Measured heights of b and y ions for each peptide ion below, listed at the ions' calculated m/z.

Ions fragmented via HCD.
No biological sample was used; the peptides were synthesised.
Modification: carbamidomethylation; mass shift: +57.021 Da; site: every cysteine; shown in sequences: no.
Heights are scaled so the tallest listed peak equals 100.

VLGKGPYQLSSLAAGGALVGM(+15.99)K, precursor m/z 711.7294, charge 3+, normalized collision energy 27
147.113 5 y1
213.160 22 b2
270.181 2 b3
294.148 3 y2
351.170 31 y3
398.276 3 b4
410.223 4 y9++
422.240 15 b8++
445.742 2 y10++
450.238 15 y4
455.298 2 b5
478.782 16 b9++
502.284 3 y11++
522.298 8 b10++
563.322 10 y5
565.814 10 b11++
589.316 1 y13++
622.356 6 b12++
634.359 7 y6
657.874 15 b13++
691.381 28 y7
693.393 11 b14++
715.414 5 b7
721.904 3 b15++
748.402 100 y8
750.414 11 b16++
785.933 3 b17++
819.439 80 y9
842.475 2 b18++
843.472 20 b8
890.476 67 y10
956.556 11 b9
961.014 8 y20++
1003.560 8 y11
1017.556 3 y21++
1043.588 5 b10
1090.593 9 y12
1130.620 11 b11
1177.625 7 y13
1243.704 5 b12
1314.742 2 b13

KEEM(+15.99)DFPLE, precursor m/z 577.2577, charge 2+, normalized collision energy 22
148.060 43 y1
261.145 6 y2
358.197 46 y3
398.663 16 b6++
447.189 41 b7++
503.731 6 b8++
505.266 3 y4
534.223 2 b4
649.250 6 b5
796.318 100 b6
893.371 3 b7
1006.455 55 b8

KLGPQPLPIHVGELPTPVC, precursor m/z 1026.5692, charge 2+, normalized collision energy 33
179.048 28 y1
242.186 2 b2
278.117 10 y2
299.208 2 b3
375.170 100 y3
476.217 7 y4
524.319 7 b5
541.329 12 b10++
573.270 29 y5
590.864 7 b11++
619.374 5 b12++
621.372 1 b6
683.896 33 b13++
686.354 5 y6
734.456 13 b7
740.438 28 b14++
764.913 1 y14++
788.964 6 b15++
831.509 1 b8
839.488 11 b16++
872.418 1 y8
877.469 1 y16++
888.014 2 b17++
905.980 1 y17++
937.549 8 b18++
944.593 7 b9
962.522 1 y18++
971.487 1 y9
1081.652 6 b10
1108.546 2 y10
1180.720 7 b11
1237.742 1 b12
1318.682 3 y12
1366.784 4 b13
1479.868 4 b14

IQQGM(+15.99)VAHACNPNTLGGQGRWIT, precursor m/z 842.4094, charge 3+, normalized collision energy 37
120.066 2 y1
242.150 44 b2
370.208 3 b3
632.352 16 y5
760.410 6 y6
817.432 23 y7
874.453 100 y8
881.430 9 b8
952.467 2 b9
987.537 37 y9
1088.585 27 y10
1202.628 8 y11
1226.541 10 b11
1299.680 19 y12
1413.723 3 y13
1573.754 3 y14

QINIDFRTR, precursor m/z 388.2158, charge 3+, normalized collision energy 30
175.119 4 y1
216.638 1 y3++
242.150 1 b2
276.167 4 y2
290.172 100 y4++
347.685 13 y5++
404.227 9 y6++
432.268 1 y3
461.249 39 y7++
517.791 5 y8++
579.336 1 y4
694.363 2 y5